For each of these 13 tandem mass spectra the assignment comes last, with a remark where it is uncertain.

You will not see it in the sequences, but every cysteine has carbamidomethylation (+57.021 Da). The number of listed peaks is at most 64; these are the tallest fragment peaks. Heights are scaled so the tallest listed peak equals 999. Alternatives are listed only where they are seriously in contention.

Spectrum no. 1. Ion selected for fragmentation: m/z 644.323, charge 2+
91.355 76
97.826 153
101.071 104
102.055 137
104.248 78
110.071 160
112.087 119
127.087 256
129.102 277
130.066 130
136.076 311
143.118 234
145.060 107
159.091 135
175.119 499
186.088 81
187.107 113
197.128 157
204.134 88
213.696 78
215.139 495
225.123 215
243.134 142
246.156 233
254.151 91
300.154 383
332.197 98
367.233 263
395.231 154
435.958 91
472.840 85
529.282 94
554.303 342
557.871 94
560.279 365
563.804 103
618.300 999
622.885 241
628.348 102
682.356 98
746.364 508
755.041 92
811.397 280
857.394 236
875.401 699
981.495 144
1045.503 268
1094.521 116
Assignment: ELGLEQPAM[Oxidation]QR
Match confidence: very high, 99%
Modified residues: oxidation on M9 | Theoretical neutral mass: 1286.6289 Da | Share of listed intensity explained: 52% | Order not fixed by the main ion series: E1-L2, P7-Q10
Annotation: 618.300 -> y5, 875.401 -> y7, 746.364 -> y6, 175.119 -> y1, 215.139 -> a2, 300.154 -> b3, 554.303 -> y5-CH4SO, 1045.503 -> y9, 857.394 -> y7-H2O, 225.123 -> b2-H2O, 395.231 -> b4-H2O, 243.134 -> b2, 102.055 -> a1, 112.087 -> Imm-R-NH3, 101.071 -> Imm-Q, 682.356 -> y6-CH4SO

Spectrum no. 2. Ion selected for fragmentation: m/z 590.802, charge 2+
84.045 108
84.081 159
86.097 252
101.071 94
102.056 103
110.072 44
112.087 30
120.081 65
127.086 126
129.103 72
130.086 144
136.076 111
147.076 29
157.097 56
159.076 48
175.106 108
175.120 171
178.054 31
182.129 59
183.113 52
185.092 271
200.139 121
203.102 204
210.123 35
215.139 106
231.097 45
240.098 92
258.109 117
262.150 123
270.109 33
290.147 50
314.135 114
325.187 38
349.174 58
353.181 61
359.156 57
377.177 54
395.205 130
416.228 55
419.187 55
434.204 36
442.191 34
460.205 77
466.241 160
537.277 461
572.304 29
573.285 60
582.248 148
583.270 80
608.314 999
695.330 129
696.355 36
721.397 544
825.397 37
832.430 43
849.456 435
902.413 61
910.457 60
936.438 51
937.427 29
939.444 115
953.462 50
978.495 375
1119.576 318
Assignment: TTEQLAAAGYR
Match confidence: very high, 99%
Modified residues: none | Theoretical neutral mass: 1179.5884 Da | Share of listed intensity explained: 65% | Order not fixed by the main ion series: G9-Y10
Annotation: 608.314 -> y6, 721.397 -> y7, 537.277 -> y5, 849.456 -> y8, 978.495 -> y9, 185.092 -> b2-H2O, 86.097 -> Imm-L/I, 203.102 -> b2, 175.120 -> y1, 466.241 -> y4, 395.205 -> y3, 258.109 -> int EQ, 314.135 -> b3-H2O, 136.076 -> Imm-Y, 175.106 -> a2, 84.045 -> Imm-E-H2O, 102.056 -> Imm-E, 101.071 -> Imm-Q, 240.098 -> int EQ-H2O, 460.205 -> b4, 573.285 -> b5, 359.156 -> int TEQ, 231.097 -> int TE, 832.430 -> y8-NH3, 442.191 -> b4-H2O, 112.087 -> Imm-R-NH3

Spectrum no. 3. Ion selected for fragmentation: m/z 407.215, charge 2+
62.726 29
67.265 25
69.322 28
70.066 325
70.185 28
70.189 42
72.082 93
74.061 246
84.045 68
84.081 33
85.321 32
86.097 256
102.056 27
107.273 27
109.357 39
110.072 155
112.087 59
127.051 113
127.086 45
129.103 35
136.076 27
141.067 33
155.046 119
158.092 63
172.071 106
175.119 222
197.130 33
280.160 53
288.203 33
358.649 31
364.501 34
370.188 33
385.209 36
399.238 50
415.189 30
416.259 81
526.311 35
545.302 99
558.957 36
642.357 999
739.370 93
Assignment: GNPEQIR
Match confidence: very high, 99%
Modified residues: none | Theoretical neutral mass: 812.4141 Da | Share of listed intensity explained: 67% | Order not fixed by the main ion series: G1-N2
Annotation: 642.357 -> y5, 70.066 -> Imm-P, 86.097 -> Imm-L/I, 175.119 -> y1, 155.046 -> b2-NH3, 172.071 -> b2, 545.302 -> y4, 739.370 -> y6-NH3, 416.259 -> y3, 84.045 -> Imm-E-H2O, 158.092 -> y1-NH3, 112.087 -> Imm-R-NH3, 399.238 -> y3-NH3, 370.188 -> y6-NH3^2+, 288.203 -> y2, 102.056 -> Imm-E

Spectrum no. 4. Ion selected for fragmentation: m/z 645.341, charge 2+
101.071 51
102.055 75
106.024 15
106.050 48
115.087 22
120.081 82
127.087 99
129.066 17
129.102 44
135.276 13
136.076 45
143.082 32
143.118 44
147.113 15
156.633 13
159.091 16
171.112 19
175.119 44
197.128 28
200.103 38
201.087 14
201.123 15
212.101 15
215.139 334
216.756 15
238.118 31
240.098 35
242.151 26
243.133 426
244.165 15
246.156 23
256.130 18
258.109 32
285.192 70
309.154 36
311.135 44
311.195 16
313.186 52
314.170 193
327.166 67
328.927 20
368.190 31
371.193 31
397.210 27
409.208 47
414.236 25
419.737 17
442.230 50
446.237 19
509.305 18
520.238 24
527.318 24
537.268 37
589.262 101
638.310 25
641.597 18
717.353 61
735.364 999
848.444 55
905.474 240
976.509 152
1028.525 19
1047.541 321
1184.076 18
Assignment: LEAAGIPTQFDK
Match confidence: very high, 99%
Modified residues: none | Theoretical neutral mass: 1288.6663 Da | Share of listed intensity explained: 82% | Order not fixed by the main ion series: L1-E2
Annotation: 735.364 -> y6, 243.133 -> b2, 215.139 -> a2, 1047.541 -> y10, 905.474 -> y8, 314.170 -> b3, 976.509 -> y9, 589.262 -> int PTQFD, 120.081 -> Imm-F, 102.055 -> Imm-E, 327.166 -> int PTQ, 717.353 -> y6-H2O, 848.444 -> y7, 313.186 -> int AAGI, 101.071 -> Imm-Q, 442.230 -> b5, 409.208 -> y3, 129.102 -> y1-H2O, 143.118 -> int GI-CO, 200.103 -> int AAG, 537.268 -> y4, 309.154 -> int PTQ-H2O, 143.082 -> int AA, 368.190 -> y6^2+, 242.151 -> int AGI, 414.236 -> a5, 638.310 -> y5, 520.238 -> y4-NH3, 115.087 -> int AA-CO, 1028.525 -> b10, 171.112 -> int GI, 129.066 -> int AG, 147.113 -> y1, 201.087 -> int EA

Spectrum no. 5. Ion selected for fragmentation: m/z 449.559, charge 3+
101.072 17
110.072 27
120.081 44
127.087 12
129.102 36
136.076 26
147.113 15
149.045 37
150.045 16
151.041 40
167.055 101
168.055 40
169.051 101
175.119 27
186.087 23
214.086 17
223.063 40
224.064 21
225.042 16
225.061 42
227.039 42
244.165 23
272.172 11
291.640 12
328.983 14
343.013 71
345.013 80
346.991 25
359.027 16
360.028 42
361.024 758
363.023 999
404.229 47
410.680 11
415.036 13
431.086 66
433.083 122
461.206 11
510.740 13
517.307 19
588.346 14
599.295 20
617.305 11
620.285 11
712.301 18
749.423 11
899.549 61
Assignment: FM[Oxidation]AHQQAISAAR
Match confidence: high, 90%
Modified residues: oxidation on M2 | Theoretical neutral mass: 1345.6561 Da | Share of listed intensity explained: 6% | Order not fixed by the main ion series: F1-Q6, S9-A11
Annotation: 404.229 -> y4, 120.081 -> Imm-F, 175.119 -> y1, 110.072 -> Imm-H, 517.307 -> y5, 101.072 -> Imm-Q, 588.346 -> y6

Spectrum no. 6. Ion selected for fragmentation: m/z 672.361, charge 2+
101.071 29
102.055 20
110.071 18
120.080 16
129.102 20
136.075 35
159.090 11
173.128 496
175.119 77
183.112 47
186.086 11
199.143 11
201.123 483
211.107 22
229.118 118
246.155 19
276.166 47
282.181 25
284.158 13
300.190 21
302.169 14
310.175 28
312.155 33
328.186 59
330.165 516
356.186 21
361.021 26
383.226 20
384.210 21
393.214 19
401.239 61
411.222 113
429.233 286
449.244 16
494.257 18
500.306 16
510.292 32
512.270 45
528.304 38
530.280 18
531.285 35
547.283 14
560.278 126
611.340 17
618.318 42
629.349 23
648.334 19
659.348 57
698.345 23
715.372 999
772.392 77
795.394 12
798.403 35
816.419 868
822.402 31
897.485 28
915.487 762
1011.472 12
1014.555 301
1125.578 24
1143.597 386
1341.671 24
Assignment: TVEVVTPSGAVER
Match confidence: very high, 99%
Modified residues: none | Theoretical neutral mass: 1342.7092 Da | Share of listed intensity explained: 89% | Order not fixed by the main ion series: T1-V2, G9-E12
Annotation: 715.372 -> y7, 816.419 -> y8, 915.487 -> y9, 330.165 -> b3, 173.128 -> a2, 201.123 -> b2, 1143.597 -> y11, 1014.555 -> y10, 429.233 -> b4, 229.118 -> int VE, 411.222 -> b4-H2O, 175.119 -> y1, 401.239 -> a4, 328.186 -> int VEV, 183.112 -> b2-H2O, 618.318 -> y6, 528.304 -> b5, 531.285 -> y5, 798.403 -> y8-H2O, 312.155 -> b3-H2O, 510.292 -> b5-H2O, 897.485 -> y9-H2O, 310.175 -> int VEV-H2O, 282.181 -> int VVT-H2O, 1125.578 -> y11-H2O, 698.345 -> y7-NH3, 629.349 -> b6, 211.107 -> int VE-H2O, 300.190 -> int VVT, 102.055 -> Imm-E, 611.340 -> b6-H2O, 500.306 -> a5, 449.244 -> y9-H2O^2+, 302.169 -> a3, 199.143 -> int VV

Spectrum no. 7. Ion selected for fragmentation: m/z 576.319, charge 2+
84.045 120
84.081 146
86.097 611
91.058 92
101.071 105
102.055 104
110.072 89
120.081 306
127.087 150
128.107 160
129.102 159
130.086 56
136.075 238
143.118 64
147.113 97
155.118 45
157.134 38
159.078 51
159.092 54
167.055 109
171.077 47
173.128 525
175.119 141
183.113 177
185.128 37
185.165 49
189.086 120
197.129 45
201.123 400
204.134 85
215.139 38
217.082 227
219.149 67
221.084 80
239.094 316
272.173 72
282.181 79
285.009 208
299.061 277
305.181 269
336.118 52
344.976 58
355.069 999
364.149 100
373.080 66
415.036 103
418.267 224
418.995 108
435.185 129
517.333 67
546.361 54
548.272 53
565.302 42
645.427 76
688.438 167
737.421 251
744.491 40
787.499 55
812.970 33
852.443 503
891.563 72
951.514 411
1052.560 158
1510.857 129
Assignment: VTVDGYVITGK
Match confidence: very high, 99%
Modified residues: none | Theoretical neutral mass: 1150.6234 Da | Share of listed intensity explained: 47% | Order not fixed by the main ion series: G5-Y6
Annotation: 86.097 -> Imm-L/I, 173.128 -> a2, 852.443 -> y8, 951.514 -> y9, 201.123 -> b2, 305.181 -> y3, 737.421 -> y7, 136.075 -> Imm-Y, 418.267 -> y4, 183.113 -> b2-H2O, 129.102 -> y1-H2O, 1052.560 -> y10, 84.081 -> Imm-K-NH3, 435.185 -> int VDGY, 147.113 -> y1, 204.134 -> y2, 282.181 -> b3-H2O, 517.333 -> y5, 130.086 -> y1-NH3, 336.118 -> int DGY, 197.129 -> int IT-H2O, 215.139 -> int IT

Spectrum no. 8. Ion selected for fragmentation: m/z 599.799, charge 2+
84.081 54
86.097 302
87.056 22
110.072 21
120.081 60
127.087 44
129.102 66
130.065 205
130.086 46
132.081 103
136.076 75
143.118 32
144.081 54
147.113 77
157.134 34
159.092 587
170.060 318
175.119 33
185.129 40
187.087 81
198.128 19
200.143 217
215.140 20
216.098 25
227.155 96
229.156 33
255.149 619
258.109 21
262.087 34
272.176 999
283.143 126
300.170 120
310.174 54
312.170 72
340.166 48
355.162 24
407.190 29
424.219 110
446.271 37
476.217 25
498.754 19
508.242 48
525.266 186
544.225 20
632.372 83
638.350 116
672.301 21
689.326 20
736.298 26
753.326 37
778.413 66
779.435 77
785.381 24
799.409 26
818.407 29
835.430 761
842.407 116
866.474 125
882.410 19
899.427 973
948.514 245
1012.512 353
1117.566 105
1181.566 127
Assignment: WLGGM[Oxidation]LTNYK
Match confidence: very high, 99%
Modified residues: oxidation on M5 | Theoretical neutral mass: 1197.5852 Da | Share of listed intensity explained: 64% | Order not fixed by the main ion series: none
Annotation: 272.176 -> a2, 899.427 -> y8, 835.430 -> y8-CH4SO, 159.092 -> Imm-W, 1012.512 -> y9, 86.097 -> Imm-L/I, 948.514 -> y9-CH4SO, 525.266 -> y4, 300.170 -> b2, 638.350 -> y5, 842.407 -> y7, 424.219 -> y3, 147.113 -> y1, 136.076 -> Imm-Y, 129.102 -> y1-H2O, 778.413 -> y7-CH4SO, 310.174 -> y2, 84.081 -> Imm-K-NH3, 508.242 -> y4-NH3, 130.086 -> y1-NH3, 262.087 -> int GGM[Oxidation], 407.190 -> y3-NH3, 216.098 -> int TN, 476.217 -> int M[Oxidation]LTN, 785.381 -> y6, 87.056 -> Imm-N, 215.140 -> int LT

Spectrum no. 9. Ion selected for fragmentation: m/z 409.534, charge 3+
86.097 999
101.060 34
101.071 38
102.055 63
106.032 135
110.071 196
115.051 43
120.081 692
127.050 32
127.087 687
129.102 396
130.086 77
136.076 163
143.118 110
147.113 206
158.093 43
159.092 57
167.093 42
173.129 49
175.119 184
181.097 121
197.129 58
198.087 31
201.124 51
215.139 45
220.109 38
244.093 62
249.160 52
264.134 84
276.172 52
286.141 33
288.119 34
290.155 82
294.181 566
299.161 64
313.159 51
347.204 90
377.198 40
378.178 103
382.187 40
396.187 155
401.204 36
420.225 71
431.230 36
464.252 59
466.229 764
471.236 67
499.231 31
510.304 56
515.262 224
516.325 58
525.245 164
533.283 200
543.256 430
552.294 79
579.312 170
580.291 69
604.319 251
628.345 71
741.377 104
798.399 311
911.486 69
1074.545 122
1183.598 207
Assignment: SLRDDSSHGPR
Match confidence: low, 50%
Other candidates: none of these (low, 50%)
Annotation: 86.097 -> Imm-L/I, 110.071 -> Imm-H, 175.119 -> y1, 378.178 -> y7^2+, 201.124 -> b2, 173.129 -> a2, 158.093 -> y1-NH3

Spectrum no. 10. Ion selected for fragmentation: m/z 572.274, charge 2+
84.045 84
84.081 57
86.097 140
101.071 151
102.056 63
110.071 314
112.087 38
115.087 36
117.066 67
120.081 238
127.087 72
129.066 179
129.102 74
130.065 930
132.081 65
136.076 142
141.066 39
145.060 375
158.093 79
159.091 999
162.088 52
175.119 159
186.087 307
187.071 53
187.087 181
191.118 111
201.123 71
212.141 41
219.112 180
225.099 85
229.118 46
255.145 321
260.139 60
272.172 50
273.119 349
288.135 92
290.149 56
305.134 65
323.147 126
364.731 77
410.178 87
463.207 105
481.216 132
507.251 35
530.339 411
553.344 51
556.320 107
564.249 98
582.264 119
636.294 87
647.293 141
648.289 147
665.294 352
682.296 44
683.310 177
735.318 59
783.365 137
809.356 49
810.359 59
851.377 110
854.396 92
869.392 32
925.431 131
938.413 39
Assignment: FAAAFESTGSR
Match confidence: high, 90%
Modified residues: none | Theoretical neutral mass: 1142.5356 Da | Share of listed intensity explained: 16% | Order not fixed by the main ion series: F1-A2, S7-S10
Annotation: 120.081 -> Imm-F, 219.112 -> b2, 175.119 -> y1, 783.365 -> y7, 925.431 -> y9, 191.118 -> a2, 854.396 -> y8, 636.294 -> y6, 84.045 -> Imm-E-H2O, 158.093 -> y1-NH3, 102.056 -> Imm-E, 290.149 -> b3, 112.087 -> Imm-R-NH3, 507.251 -> y5

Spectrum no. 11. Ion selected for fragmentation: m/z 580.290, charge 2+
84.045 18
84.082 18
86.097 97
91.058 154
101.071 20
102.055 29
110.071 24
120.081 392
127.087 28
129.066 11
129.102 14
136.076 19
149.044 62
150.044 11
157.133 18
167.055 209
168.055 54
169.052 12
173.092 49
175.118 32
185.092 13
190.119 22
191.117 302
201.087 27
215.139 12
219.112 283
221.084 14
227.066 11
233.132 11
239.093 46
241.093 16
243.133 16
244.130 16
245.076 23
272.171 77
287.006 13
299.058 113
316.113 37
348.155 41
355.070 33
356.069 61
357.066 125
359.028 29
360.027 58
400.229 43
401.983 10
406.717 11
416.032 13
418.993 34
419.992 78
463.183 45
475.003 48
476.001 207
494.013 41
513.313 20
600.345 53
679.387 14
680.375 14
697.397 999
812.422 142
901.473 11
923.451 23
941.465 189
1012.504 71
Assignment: FAEDPSLQPR
Match confidence: very high, 99%
Modified residues: none | Theoretical neutral mass: 1158.5669 Da | Share of listed intensity explained: 65% | Order not fixed by the main ion series: none
Annotation: 697.397 -> y6, 120.081 -> Imm-F, 191.117 -> a2, 219.112 -> b2, 941.465 -> y8, 812.422 -> y7, 86.097 -> Imm-L/I, 272.171 -> y2, 1012.504 -> y9, 600.345 -> y5, 173.092 -> int AE-CO, 463.183 -> b4, 400.229 -> y3, 348.155 -> b3, 316.113 -> int AED, 175.118 -> y1, 102.055 -> Imm-E, 201.087 -> int AE, 245.076 -> int ED, 923.451 -> y8-H2O, 101.071 -> Imm-Q, 513.313 -> y4, 84.045 -> Imm-E-H2O, 680.375 -> y6-NH3, 679.387 -> y6-H2O, 185.092 -> int PS, 406.717 -> y7^2+, 227.066 -> int ED-H2O

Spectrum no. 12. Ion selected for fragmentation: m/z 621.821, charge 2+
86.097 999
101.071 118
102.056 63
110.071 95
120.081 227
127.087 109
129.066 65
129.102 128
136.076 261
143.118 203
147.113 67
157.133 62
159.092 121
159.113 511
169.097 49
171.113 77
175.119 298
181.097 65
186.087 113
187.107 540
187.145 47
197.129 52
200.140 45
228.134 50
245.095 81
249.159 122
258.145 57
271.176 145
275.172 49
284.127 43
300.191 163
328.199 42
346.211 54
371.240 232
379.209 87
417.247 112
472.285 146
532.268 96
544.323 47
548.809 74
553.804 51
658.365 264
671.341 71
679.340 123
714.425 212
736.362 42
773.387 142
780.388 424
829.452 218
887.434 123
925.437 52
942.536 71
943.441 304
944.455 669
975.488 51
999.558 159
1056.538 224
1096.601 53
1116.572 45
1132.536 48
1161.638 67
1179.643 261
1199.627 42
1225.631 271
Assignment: SVIYTFDAAQK
Match confidence: very high, 99%
Modified residues: none | Theoretical neutral mass: 1241.6292 Da | Share of listed intensity explained: 46% | Order not fixed by the main ion series: S1-V2
Annotation: 86.097 -> Imm-L/I, 187.107 -> b2, 159.113 -> a2, 780.388 -> y7, 943.441 -> y8, 136.076 -> Imm-Y, 120.081 -> Imm-F, 1056.538 -> y9, 300.191 -> b3, 129.102 -> y1-H2O, 679.340 -> y6, 101.071 -> Imm-Q, 417.247 -> y4, 532.268 -> y5, 147.113 -> y1, 258.145 -> y2-NH3, 346.211 -> y3, 925.437 -> y8-H2O, 275.172 -> y2, 169.097 -> b2-H2O, 328.199 -> y3-H2O

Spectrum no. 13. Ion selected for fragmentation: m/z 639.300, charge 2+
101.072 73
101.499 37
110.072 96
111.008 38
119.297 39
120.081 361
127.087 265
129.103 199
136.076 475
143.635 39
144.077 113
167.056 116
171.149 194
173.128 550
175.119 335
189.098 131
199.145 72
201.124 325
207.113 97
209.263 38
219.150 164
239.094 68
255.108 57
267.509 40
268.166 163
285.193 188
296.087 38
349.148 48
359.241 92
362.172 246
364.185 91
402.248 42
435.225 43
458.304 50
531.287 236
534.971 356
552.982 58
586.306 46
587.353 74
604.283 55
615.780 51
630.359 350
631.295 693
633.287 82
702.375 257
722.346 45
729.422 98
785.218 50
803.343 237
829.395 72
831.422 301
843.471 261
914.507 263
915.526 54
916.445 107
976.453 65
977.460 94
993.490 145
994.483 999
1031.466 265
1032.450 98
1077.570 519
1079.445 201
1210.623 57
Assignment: VFDLGDPQACR
Match confidence: very high, 98%
Modified residues: only the fixed ones | Theoretical neutral mass: 1276.5870 Da | Share of listed intensity explained: 22% | Order not fixed by the main ion series: V1-F2, G5-D6, P7-C10
Annotation: 631.295 -> y5, 120.081 -> Imm-F, 175.119 -> y1, 1031.466 -> y9, 362.172 -> b3, 803.343 -> y7, 219.150 -> a2, 916.445 -> y8, 101.072 -> Imm-Q

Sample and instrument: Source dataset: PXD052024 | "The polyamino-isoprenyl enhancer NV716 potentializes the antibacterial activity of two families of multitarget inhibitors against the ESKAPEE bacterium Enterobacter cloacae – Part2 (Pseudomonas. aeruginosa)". The origin of the sample is Pseudomonas aeruginosa BWHPSA046. For digestion, trypsin was used. Data were collected on Q Exactive Plus. Charge deconvolution was applied to those fragments whose charge was readable.